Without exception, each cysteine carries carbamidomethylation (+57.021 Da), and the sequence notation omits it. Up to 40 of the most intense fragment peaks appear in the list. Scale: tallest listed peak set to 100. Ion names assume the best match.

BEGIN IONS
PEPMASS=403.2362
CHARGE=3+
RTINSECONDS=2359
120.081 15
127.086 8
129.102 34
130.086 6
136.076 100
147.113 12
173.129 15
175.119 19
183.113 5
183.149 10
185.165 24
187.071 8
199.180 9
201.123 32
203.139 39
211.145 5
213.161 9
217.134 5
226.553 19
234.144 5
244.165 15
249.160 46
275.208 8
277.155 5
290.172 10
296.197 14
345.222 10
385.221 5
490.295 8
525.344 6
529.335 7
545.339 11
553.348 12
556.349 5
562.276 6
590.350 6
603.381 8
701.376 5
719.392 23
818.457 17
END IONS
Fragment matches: 147.113: y(1), 275.208: y(2), 590.350: y(5), 719.392: y(6), 818.457: y(7), 277.155: b(2), 129.102: y(1)-H2O, 130.086: y(1)-NH3, 701.376: y(6)-H2O, 249.160: a(2), 136.076: Y immonium
Likeliest peptide: YIIVEDSIKK, probability 99%
PTMs: none; Calculated monoisotopic mass: 1206.6860 Da; Error: +0.6 ppm; Share of listed intensity explained: 43%; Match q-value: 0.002; Species: Fervidobacterium pennivorans; Precursor neutral mass: 1206.687 Da; Termini: one end was not made by the enzyme; Order not fixed by the main ion series: Y1-I2, D6-I8

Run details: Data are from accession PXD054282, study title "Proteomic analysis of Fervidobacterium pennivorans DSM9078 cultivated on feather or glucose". Sample from Fervidobacterium pennivorans DSM 9078. Conditions of this sample: strain: DSM 9078; genome: CP003260. Protease: trypsin. Acquisition was done on Orbitrap Exploris 480.